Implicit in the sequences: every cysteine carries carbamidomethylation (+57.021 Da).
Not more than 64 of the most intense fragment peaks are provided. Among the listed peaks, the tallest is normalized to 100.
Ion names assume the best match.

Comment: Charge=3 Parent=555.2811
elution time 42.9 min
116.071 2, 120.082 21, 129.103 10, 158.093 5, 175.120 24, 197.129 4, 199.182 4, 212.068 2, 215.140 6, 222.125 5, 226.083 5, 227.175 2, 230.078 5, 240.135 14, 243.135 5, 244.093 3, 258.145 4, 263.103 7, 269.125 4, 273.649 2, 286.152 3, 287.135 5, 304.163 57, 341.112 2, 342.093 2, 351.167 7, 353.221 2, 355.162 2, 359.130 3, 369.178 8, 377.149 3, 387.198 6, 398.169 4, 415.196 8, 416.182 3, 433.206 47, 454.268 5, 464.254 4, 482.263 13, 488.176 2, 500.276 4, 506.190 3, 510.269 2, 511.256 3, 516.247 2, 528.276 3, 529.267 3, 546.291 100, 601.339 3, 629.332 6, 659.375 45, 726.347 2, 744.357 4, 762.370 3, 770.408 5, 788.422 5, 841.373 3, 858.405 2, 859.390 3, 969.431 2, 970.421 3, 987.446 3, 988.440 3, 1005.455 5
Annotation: 175.120 = y1+; 304.163 = y2+; 433.206 = y3+; 546.291 = y4+; 273.649 = y4++; 659.375 = y5+; 788.422 = y6+; 258.145 = b2+; 500.276 = b4+; 762.370 = b6+; 1005.455 = b8+; 158.093 = y1-NH3+; 286.152 = y2-H2O+; 287.135 = y2-NH3+; 415.196 = y3-H2O+; 416.182 = y3-NH3+; 528.276 = y4-H2O+; 529.267 = y4-NH3+; 770.408 = y6-H2O+; 240.135 = b2-H2O+; 369.178 = b3-H2O+; 482.263 = b4-H2O+; 629.332 = b5-H2O+; 744.357 = b6-H2O+; 858.405 = b7-H2O+; 859.390 = b7-NH3+; 987.446 = b8-H2O+; 199.182 = int LL-CO; 215.140 = int EI-CO; 227.175 = int LL; 230.078 = int DN; 243.135 = int EI; 244.093 = int NQ(deam); 263.103 = int FD; 377.149 = int FDN; 506.190 = int FDNQ(deam); 120.082 = immonium F
Proposed peptides:
1. EKEIFDNQ(deam)LLEER (95%)
Modifications: deamidation on Q8
Molecular formula: C72H114N18O27
Monoisotopic mass: 1662.8101 Da
Error: +6.8 ppm
Share of listed intensity explained: 82%
Cleavages seen: 9 of 12
Organism: Homo sapiens
Precursor neutral mass: 1662.821 Da
Residues whose order the peaks leave open: E1-K2, E3-I4, F5-D6

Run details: The biological material was derived from Homo sapiens. Protein digestion was performed with trypsin. Fragmented by HCD.